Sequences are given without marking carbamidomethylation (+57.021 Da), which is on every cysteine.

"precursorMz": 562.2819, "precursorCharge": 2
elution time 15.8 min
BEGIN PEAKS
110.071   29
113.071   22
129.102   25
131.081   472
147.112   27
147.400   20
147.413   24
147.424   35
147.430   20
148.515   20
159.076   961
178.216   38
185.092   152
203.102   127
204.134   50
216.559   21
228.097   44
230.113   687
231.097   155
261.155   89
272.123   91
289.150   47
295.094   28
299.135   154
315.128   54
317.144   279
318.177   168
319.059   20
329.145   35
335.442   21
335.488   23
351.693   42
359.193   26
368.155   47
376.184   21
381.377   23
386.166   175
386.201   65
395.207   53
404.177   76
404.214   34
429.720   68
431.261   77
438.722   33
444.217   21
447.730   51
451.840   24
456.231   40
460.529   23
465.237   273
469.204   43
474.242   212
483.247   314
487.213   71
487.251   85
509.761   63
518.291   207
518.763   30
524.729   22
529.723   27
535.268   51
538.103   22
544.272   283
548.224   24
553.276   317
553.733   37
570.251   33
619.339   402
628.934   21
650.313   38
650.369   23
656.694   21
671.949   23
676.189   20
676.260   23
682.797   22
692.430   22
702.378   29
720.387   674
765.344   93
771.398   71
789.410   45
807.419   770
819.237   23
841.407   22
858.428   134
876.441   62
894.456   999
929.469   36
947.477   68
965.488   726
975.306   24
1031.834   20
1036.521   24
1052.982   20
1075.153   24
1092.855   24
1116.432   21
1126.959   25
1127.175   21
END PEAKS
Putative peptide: SAASSTTSLGGGK
Estimated confidence: confident, 99%
Calculated monoisotopic mass: 1122.5517 Da
Precursor error: -2.2 ppm
Bonds covered: 12 of 12
Observed mass: 1122.549 Da
Identified fragments:
y1-H2O 129.102
a2 131.081
y1 147.112
b2 159.076
internal-TT-H2O 185.092
internal-TT 203.102
y2 204.134
b3 230.113
y3 261.155
a4 289.150
b4-H2O 299.135
b4 317.144
y4 318.177
y8-H2O++ 351.693
internal-TSLG 359.193
a5 376.184
b5-H2O 386.166
y9-H2O++ 395.207
b5 404.177
y9++ 404.214
y5 431.261
y10-H2O++ 438.722
y10++ 447.730
y11-H2O++ 474.242
y11++ 483.247
b6-H2O 487.213
y12-H2O++ 509.761
y6 518.291
y12++ 518.763
precursor-H2O++ 553.276
y7 619.339
y8-H2O 702.378
y8 720.387
y9-H2O 789.410
y9 807.419
y10-H2O 876.441
y10 894.456
y11-H2O 947.477
y11 965.488
y12 1036.521

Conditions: Sample conditions: run type: standard. Fragmentation was done with HCD. Sample: chemically synthesised peptides.